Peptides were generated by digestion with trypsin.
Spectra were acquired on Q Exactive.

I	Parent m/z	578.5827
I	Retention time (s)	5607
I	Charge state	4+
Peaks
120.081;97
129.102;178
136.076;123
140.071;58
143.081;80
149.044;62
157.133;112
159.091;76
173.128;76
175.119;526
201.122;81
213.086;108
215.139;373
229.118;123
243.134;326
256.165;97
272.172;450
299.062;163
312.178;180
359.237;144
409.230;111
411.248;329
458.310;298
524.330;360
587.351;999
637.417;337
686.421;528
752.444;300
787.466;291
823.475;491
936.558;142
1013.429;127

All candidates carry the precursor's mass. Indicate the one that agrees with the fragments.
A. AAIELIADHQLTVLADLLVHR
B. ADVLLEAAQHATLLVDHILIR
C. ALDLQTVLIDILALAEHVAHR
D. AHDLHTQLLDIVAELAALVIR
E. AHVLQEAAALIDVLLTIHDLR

It is A, AAIELIADHQLTVLADLLVHR. Matched b and y ion counts: 10 for A, 2 for B, 2 for C, 1 for D and 1 for E.

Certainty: 0.99
Ion assignments: 143.081 is b2+, 175.119 is y1+, 256.165 is b3+, 312.178 is y2+, 411.248 is y3+, 524.330 is y4+, 637.417 is y5+, 752.444 is y6+, 823.475 is y7+, 936.558 is y8+